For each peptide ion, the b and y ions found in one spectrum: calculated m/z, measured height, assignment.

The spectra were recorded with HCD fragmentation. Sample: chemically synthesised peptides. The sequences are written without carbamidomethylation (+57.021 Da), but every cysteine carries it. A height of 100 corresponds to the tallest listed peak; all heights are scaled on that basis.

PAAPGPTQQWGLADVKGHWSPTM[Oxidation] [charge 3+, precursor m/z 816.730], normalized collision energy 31
166.053	27	y1
169.097	100	b2
240.134	87	b3
267.101	17	y2
337.187	3	b4
364.154	79	y3
394.208	6	b5
451.186	24	y4
529.758	5	y9++
587.271	2	y10++
622.790	2	y11++
637.265	5	y5
707.843	2	y13++
720.367	6	b8
831.345	10	y7
848.426	12	b9
959.440	18	y8
1027.991	3	y18++
1034.505	6	b10
1043.019	3	b20++
1056.502	6	y19++
1058.509	11	y9
1091.527	5	b11
1091.545	5	b21++
1105.028	25	y20++
1173.536	7	y10
1244.573	8	y11
1414.678	5	y13

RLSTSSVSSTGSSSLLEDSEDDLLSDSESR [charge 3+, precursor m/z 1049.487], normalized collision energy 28
175.119	5	y1
262.151	17	y2
270.192	3	b2
357.224	2	b3
366.206	1	b7++
391.194	7	y3
409.722	2	b8++
458.272	4	b4
478.226	30	y4
503.762	1	b10++
532.273	4	b11++
545.304	7	b5
575.789	10	b12++
593.253	25	y5
619.305	2	b13++
632.336	8	b6
662.821	2	b14++
680.285	100	y6
719.363	5	b15++
731.405	37	b7
775.905	5	b16++
793.369	51	y7
798.829	2	y14++
818.437	19	b8
840.426	4	b17++
855.371	4	y15++
897.939	2	b18++
905.469	15	b9
906.453	21	y8
941.455	3	b19++
1005.977	2	b20++
1006.516	19	b10
1021.480	16	y9
1063.538	10	b11
1121.004	7	b22++
1121.496	7	y21++
1136.507	27	y10
1150.570	11	b12
1177.546	4	b23++
1234.088	2	b24++
1237.602	8	b13
1265.549	15	y11
1324.634	13	b14
1352.581	20	y12
1437.718	23	b15
1467.608	27	y13
1550.802	12	b16
1596.651	21	y14
1679.845	6	b17
1709.735	11	y15
1794.872	2	b18

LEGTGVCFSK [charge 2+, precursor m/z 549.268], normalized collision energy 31
147.113	12	y1
234.145	7	y2
243.134	53	b2
300.155	7	b3
381.213	8	y3
399.694	2	y7++
541.244	22	y4
640.312	6	y5
697.334	23	y6
798.381	9	y7
855.403	100	y8
984.445	27	y9

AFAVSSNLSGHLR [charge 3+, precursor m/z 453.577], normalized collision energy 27
175.119	13	y1
219.113	98	b2
285.161	4	y5++
288.203	11	y2
290.150	37	b3
341.703	4	y6++
398.725	14	y7++
425.262	7	y3
442.241	22	y8++
482.283	37	y4
485.757	96	y9++
535.291	43	y10++
563.282	1	b6
569.315	100	y5
570.810	55	y11++
644.344	3	y12++
682.399	31	y6
796.442	22	y7
883.474	23	y8
934.463	2	b10
970.506	69	y9
1069.575	2	y10

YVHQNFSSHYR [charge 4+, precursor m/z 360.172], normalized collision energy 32
175.119	42	y1
200.603	3	b3++
238.124	63	y3++
266.129	19	y6+++
281.640	28	y4++
325.156	23	y5++
338.182	100	y2
392.516	31	y9+++
398.690	6	y6++
400.198	14	b3
425.539	2	y10+++
455.712	2	y7++
475.241	61	y3
519.741	2	y8++
562.273	75	y4
588.271	7	y9++
632.281	8	b10++
642.299	3	b5
649.305	66	y5
796.374	17	y6
910.417	11	y7
1038.475	4	y8

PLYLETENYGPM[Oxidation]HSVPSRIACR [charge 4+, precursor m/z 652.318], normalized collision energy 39
175.119	45	y1
211.144	100	b2
338.190	12	y5++
374.207	40	b3
394.877	9	y10+++
406.187	12	y3
430.232	18	y7++
476.240	4	y12+++
479.766	11	y8++
487.292	7	b4
495.247	11	y13+++
519.271	6	y4
523.282	38	y9++
549.601	4	y14+++
591.812	49	y10++
616.334	6	b5
665.329	6	y11++
713.856	14	y12++
717.382	4	b6
734.361	3	b19+++
742.366	26	y13++
823.898	10	y14++
859.457	6	y7
880.920	10	y15++
960.467	5	b8
995.965	5	y17++
1045.557	5	y9

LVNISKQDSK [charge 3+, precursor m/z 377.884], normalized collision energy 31
147.113	15	y1
213.160	7	b2
234.145	32	y2
327.203	5	b3
346.682	4	y6++
349.172	6	y3
403.224	8	y7++
460.246	100	y8++
477.230	9	y4
509.780	16	y9++
605.325	5	y5
692.357	44	y6
805.441	9	y7

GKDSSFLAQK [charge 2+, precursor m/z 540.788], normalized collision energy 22
147.113	20	y1
186.124	100	b2
275.171	12	y2
301.151	29	b3
346.208	20	y3
388.183	10	b4
403.706	2	b8++
459.293	8	y4
467.735	2	b9++
475.215	5	b5
512.277	10	y9++
606.361	11	y5
622.283	5	b6
693.393	13	y6
735.367	10	b7
780.425	28	y7
806.404	9	b8
895.452	90	y8
934.463	13	b9

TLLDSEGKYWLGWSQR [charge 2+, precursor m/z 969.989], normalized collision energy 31
175.119	23	y1
215.139	78	b2
303.178	8	y2
390.210	32	y3
443.250	13	b4
576.289	15	y4
633.310	89	y5
705.352	6	y11++
746.394	64	y6
748.868	34	y12++
806.381	30	y13++
844.441	5	b8
862.923	64	y14++
932.474	92	y7
1007.504	31	b9
1095.537	100	y8
1223.632	24	y9
1280.653	74	y10
1409.696	16	y11
1496.728	21	y12
1611.755	13	y13